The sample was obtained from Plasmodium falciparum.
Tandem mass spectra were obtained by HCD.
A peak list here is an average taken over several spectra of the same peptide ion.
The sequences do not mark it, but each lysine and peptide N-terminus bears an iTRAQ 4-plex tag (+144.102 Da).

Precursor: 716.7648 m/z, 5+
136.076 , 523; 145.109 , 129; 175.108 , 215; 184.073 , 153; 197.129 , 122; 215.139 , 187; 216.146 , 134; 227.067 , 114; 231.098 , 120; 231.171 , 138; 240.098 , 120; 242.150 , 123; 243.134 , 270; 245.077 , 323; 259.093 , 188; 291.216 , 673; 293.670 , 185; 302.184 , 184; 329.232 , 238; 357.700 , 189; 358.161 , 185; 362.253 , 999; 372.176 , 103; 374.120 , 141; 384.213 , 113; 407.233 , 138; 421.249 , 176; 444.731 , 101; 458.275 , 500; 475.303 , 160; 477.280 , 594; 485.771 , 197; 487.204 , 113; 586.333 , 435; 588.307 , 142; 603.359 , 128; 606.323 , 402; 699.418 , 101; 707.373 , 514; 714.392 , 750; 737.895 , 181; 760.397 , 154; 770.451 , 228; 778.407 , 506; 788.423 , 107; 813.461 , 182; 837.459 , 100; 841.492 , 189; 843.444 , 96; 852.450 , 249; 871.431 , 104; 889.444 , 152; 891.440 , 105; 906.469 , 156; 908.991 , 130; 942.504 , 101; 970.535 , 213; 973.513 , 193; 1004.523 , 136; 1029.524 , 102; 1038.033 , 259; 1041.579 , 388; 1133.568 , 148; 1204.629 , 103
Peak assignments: whole tag 145.11, internal LE-CO 215.14, b_1 216.15, internal ED-H2O 227.07, internal TE 231.10, internal QL 242.15, internal LE 243.13, internal ED 245.08, internal EE 259.09, y_1 291.22, b_2 329.23, internal VEE 358.16, y_2 362.25, internal LEE 372.18, internal EDE 374.12, y_7-H2O(2+) 444.73, b_3 458.28, y_3 477.28, internal ELED 487.20, b_4 586.33, y_4-H2O 588.31, y_4 606.32, y_5 707.37, b_5 714.39, b_10(2+) 737.90, y_6-H2O 760.40, y_6 778.41, b_11(2+) 788.42, b_6 813.46, b_12-H2O(2+) 843.44, b_12(2+) 852.45, y_7-NH3 889.44, y_7 906.47, b_13(2+) 908.99, b_7 942.50, b_14(2+) 973.51, b_15-NH3(2+) 1029.52, b_15(2+) 1038.03
Peptide: ALEQQVEEMKTQLEELEDELQATEDAK (prob. 99%)
Residues whose order the peaks leave open: E8-K10, L16-L20